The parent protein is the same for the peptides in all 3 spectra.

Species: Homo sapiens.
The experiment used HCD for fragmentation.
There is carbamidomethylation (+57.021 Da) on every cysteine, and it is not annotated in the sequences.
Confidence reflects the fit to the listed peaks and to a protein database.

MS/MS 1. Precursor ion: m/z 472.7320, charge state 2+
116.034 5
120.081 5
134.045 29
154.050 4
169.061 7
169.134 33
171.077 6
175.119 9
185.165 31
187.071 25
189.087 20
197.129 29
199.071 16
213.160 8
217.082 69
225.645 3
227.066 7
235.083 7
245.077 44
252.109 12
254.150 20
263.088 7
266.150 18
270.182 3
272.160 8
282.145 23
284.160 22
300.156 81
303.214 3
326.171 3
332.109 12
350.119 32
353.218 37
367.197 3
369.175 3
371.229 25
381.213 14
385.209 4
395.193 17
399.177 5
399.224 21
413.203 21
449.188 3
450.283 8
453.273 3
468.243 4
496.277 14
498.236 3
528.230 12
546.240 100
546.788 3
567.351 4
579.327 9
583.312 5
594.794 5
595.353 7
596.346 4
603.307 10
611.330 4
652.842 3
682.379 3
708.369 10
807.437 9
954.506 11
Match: EGLVPVSED
Conf.: secure
Could also be: nothing close
Assignments: 546.240 = y5 | 300.156 = b3 | 217.082 = int SE | 245.077 = y2-H2O | 169.134 = int VP-CO | 350.119 = y3 | 185.165 = int LV-CO | 134.045 = y1 | 197.129 = int VP | 371.229 = a4 | 187.071 = b2 | 282.145 = b3-H2O | 284.160 = int PVS | 413.203 = int PVSE | 399.224 = b4 | 189.087 = int SE-CO | 266.150 = int PVS-H2O | 199.071 = int SE-H2O | 496.277 = b5 | 381.213 = b4-H2O | 528.230 = y5-H2O | 332.109 = y3-H2O | 272.160 = a3 | 213.160 = int LV | 263.088 = y2 | 169.061 = b2-H2O | 116.034 = y1-H2O | 682.379 = b7 | 270.182 = int GLV | 449.188 = y4

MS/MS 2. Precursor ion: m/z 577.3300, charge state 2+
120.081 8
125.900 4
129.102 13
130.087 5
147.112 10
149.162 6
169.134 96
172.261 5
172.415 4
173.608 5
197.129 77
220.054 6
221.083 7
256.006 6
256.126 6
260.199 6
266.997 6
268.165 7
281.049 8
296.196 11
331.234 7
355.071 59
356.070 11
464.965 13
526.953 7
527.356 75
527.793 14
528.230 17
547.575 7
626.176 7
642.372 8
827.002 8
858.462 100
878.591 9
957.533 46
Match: VPVSEDPVAIK
Conf.: probable
Could also be: nothing close
Assignments: 858.462 = y8 | 169.134 = a2 | 197.129 = b2 | 527.356 = y5 | 957.533 = y9 | 528.230 = int PVSED | 527.793 = y10++ | 129.102 = y1-H2O | 296.196 = b3 | 147.112 = y1 | 642.372 = y6 | 268.165 = int PVA | 331.234 = y3 | 260.199 = y2 | 130.087 = y1-NH3

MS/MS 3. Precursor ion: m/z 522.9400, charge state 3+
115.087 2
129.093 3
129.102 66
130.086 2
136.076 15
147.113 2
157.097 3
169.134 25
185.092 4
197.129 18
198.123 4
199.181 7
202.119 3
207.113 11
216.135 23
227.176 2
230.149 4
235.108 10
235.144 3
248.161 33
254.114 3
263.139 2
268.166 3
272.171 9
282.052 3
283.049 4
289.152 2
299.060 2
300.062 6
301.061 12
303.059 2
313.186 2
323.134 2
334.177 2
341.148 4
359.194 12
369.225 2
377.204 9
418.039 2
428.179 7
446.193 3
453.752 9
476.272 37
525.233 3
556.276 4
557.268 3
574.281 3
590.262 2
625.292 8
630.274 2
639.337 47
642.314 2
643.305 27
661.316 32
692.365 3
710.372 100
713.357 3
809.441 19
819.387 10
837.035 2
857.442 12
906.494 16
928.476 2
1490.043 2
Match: SKPSSSSPVAYVETK
Conf.: secure
Could also be: nothing close
Assignments: 710.372 = y6 | 129.102 = y1-H2O | 639.337 = y5 | 476.272 = y4 | 248.161 = y2 | 661.316 = b7 | 643.305 = b7-H2O | 169.134 = int PV-CO | 216.135 = b2 | 809.441 = y7 | 197.129 = int PV | 906.494 = y8 | 136.076 = Y immonium | 857.442 = b9 | 359.194 = y3-H2O | 207.113 = int AY-CO | 235.108 = int AY | 453.752 = y8++ | 377.204 = y3 | 185.092 = int PS | 198.123 = b2-H2O | 230.149 = y2-H2O | 556.276 = b6-H2O | 574.281 = b6 | 692.365 = y6-H2O | 268.166 = int PVA | 235.144 = int YV-CO | 157.097 = b3++ | 928.476 = b10 | 313.186 = b3 | 334.177 = int VAY | 147.113 = y1 | 263.139 = int YV | 130.086 = y1-NH3

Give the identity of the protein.
Ubiquitin carboxyl-terminal hydrolase 10 (USP10, Q14694).

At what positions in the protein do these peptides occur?
SKPSSSSPVAYVETK (349-363), EGLVPVSED (382-390), VPVSEDPVAIK (385-395).

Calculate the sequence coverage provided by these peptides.
Residues covered: 29; residues in the protein: 798; coverage: 4%.